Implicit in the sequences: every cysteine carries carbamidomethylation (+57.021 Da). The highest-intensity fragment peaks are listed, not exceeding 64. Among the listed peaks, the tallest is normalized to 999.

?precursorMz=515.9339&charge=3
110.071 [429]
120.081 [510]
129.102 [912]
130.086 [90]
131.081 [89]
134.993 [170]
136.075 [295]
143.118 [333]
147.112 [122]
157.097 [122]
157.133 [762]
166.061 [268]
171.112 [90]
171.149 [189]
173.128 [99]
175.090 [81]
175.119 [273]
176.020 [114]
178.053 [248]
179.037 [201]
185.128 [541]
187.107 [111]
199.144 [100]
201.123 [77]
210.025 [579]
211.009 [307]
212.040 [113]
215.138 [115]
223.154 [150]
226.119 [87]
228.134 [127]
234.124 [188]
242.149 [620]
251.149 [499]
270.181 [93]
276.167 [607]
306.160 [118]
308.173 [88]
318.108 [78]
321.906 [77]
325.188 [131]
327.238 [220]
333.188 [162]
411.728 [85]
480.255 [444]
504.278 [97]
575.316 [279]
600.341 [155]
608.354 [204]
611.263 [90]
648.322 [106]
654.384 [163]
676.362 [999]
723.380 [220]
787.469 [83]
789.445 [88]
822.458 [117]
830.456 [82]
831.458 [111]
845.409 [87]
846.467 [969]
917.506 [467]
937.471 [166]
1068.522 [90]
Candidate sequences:
1) LHGVAMDVDKFASR: firm
Modified residues: none
Molecular formula: C67H108N20O20S
Monoisotopic mass: 1544.7769 Da
Order taken from the database: L1-H2, V4-A5, A12-S13
Peak annotations: 110.07 = imm. H, 120.08 = imm. F, 175.12 = y1, 223.15 = a2, 228.13 = int(GVA), 251.15 = b2, 308.17 = b3, 333.19 = y3, 411.73 = y7++, 480.26 = y4, 608.35 = y5, 648.32 = y12++, 723.38 = y6, 822.46 = y7, 937.47 = y8, 1068.52 = y9

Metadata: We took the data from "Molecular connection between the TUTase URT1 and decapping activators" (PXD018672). Organism of origin: Arabidopsis thaliana. Proteolytic enzyme: trypsin.